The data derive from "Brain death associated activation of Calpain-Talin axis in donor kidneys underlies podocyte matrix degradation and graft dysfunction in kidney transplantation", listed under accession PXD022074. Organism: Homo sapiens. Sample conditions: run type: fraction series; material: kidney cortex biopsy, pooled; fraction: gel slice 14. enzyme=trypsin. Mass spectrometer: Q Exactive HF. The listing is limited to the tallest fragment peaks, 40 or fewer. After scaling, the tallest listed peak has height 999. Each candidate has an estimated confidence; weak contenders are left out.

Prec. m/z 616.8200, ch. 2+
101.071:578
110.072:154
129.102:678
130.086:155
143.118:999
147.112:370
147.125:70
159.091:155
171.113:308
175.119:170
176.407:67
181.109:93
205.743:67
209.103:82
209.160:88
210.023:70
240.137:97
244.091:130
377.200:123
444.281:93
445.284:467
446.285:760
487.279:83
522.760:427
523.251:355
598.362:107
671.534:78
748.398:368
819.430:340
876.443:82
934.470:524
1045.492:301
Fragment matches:
- 147.11: y1 +K
- 377.20: y3 +TE
- 748.40: y6 +GWK
- 819.43: y7 +A
- 934.47: y8 +D
- 171.11: b2 +GL
- 129.10: y1-18
- 130.09: y1-17
- 487.28: y4-18
- 1045.49: y9-17
- 522.76: y9-18^2+
- 523.25: y9-17^2+
- 143.12: a2
- 244.09: internal QD
- 101.07: imm Q
- 159.09: imm W
Leading candidate: GLQDAGWKTEK
Confidence: 99%
Lower-ranked matches: none found
PTMs: none
Calculated monoisotopic mass: 1231.6197 Da
Mass error: +4.7 ppm
Matched intensity: 70%
Backbone bonds with an ion: 6 of 10
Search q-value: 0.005
Taxon: Homo sapiens
Measured neutral mass: 1231.625 Da
Order not shown by the fragments: G1-L2, G6-K8, T9-E10